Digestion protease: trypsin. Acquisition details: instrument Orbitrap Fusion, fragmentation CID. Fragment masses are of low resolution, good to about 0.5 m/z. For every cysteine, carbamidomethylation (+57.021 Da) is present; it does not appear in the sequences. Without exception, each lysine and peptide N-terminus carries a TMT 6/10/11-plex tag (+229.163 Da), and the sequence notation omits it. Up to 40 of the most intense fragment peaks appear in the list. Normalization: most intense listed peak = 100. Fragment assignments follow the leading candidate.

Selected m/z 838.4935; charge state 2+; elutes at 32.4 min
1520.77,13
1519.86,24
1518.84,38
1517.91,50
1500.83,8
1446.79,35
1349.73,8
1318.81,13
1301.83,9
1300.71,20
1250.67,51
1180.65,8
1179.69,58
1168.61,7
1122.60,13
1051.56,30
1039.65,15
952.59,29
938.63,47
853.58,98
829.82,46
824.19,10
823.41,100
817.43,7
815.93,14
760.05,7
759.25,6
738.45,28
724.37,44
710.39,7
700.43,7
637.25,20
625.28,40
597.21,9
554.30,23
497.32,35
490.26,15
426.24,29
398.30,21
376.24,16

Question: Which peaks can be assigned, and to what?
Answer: {"376.24": "y1", "490.26": "y2", "637.25": "y3", "724.37": "y4", "823.41": "y5", "938.63": "y6", "1051.56": "y7", "1122.60": "y8", "1179.69": "y9", "1250.67": "y10", "1349.73": "y11", "426.24": "b2", "497.32": "b3", "554.30": "b4", "625.28": "b5", "738.45": "b6", "853.58": "b7", "952.59": "b8", "1039.65": "b9", "1300.71": "b11", "1168.61": "b10-H2O", "398.30": "a2", "597.21": "a5", "710.39": "a6", "829.82": "prec-H2O++", "1180.65": "y9 iso1", "1301.83": "b11 iso1"}

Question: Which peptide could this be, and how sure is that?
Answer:
  PVAGALDVSFNK (confident, 99%)

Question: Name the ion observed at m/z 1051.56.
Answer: The peak at m/z 1051.56 belongs to y7, i.e. the last 7 residues (LDVSFNK), charge 1+.